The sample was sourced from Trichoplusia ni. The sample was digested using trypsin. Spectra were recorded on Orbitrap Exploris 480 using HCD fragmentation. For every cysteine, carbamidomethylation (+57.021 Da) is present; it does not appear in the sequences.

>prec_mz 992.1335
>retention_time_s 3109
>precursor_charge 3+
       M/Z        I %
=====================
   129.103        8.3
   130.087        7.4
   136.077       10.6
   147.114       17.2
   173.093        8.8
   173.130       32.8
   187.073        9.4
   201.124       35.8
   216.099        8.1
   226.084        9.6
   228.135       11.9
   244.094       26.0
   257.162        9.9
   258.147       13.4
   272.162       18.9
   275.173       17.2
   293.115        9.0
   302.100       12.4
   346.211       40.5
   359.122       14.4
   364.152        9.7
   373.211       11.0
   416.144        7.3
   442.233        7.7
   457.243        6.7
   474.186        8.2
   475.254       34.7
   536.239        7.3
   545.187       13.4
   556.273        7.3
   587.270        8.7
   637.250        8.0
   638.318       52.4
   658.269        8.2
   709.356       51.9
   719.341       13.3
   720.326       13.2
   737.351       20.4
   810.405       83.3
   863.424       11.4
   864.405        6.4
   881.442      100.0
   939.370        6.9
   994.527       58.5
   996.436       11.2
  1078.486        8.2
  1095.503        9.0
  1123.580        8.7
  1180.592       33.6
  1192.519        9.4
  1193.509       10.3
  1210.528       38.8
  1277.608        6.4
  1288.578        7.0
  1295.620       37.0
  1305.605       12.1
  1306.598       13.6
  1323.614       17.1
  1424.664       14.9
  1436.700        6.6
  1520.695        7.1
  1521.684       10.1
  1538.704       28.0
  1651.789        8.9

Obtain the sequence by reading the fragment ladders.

Precursor: m/z 992.1335; charge: 3+; neutral mass: 2973.379 Da.

Series: y; read from: C-terminus; start: water plus a proton (19.018):
y1 147.114: +128.096 = K
y2 275.173: +128.059 = Q
y3 346.211: +71.038 = A
y4 475.254: +129.043 = E
y5 638.318: +163.064 = Y
y6 709.356: +71.038 = A
y7 810.405: +101.049 = T
y8 881.442: +71.037 = A
y9 994.527: +113.085 = L/I
y10 1123.580: +129.053 = E
y11 1180.592: +57.012 = G
y12 1295.620: +115.028 = D
y13 1424.664: +129.044 = E
y14 1538.704: +114.040 = N
y15 1651.789: +113.085 = L/I
Step from the final y ion to the whole peptide (MH+): 1322.60 = a gap (residues unknown)

The b-ion series, read from the N-terminus, with a start of 1.007 (one proton):
b2 201.124: +200.117 = a gap (could be L/I + S, or T + V, in either order)
b3 272.162: +71.038 = A
b4 373.211: +101.049 = T
b? 737.351: +364.140 = a gap (residues unknown)
b? 996.436: +259.085 = a gap (could be C(+57.02) + V, or M + Q, in either order)
b? 1095.503: +99.067 = V
b? 1210.528: +115.025 = D
b? 1323.614: +113.086 = L/I
b? 1436.700: +113.086 = L/I

Result: <200.117>AT<364.140><259.085>VDLLNEDGELATAYEAQK, incomplete where a mass is shown. Any L could be I.

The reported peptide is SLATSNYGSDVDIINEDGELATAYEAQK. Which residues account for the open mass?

SL accounts for the 200.117 gap (calc. 200.116).
SNY accounts for the 364.140 gap (calc. 364.138).
GSD accounts for the 259.085 gap (calc. 259.080).
The whole peptide comes to 2973.373 Da, against 2973.379 measured.

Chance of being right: 0.99
Interpreted peaks: 147.114: y1, 275.173: y2, 346.211: y3, 475.254: y4, 638.318: y5, 709.356: y6, 810.405: y7, 881.442: y8, 994.527: y9, 1123.580: y10, 1180.592: y11, 1295.620: y12, 1424.664: y13, 1538.704: y14, 1651.789: y15, 201.124: b2, 272.162: b3, 373.211: b4, 737.351: b7, 996.436: b10, 1095.503: b11, 1210.528: b12, 1323.614: b13, 1436.700: b14, 129.103: y1-H2O, 130.087: y1-NH3, 257.162: y2-H2O, 258.147: y2-NH3, 457.243: y4-H2O, 863.424: y8-H2O, 1277.608: y12-H2O, 1520.695: y14-H2O, 1521.684: y14-NH3, 442.233: b5-H2O, 556.273: b6-H2O, 719.341: b7-H2O, 720.326: b7-NH3, 1192.519: b12-H2O, 1193.509: b12-NH3, 1305.605: b13-H2O, 1306.598: b13-NH3, 173.130: a2, 173.093: int. AT, 187.073: int. GE, 216.099: int. NE-CO, 226.084: int. NE-H2O, 228.135: int. IN, 244.094: int. NE, 293.115: int. YE, 302.100: int. EDG, 359.122: int. NED, 364.152: int. AYE, 416.144: int. NEDG, 136.077: imm. Y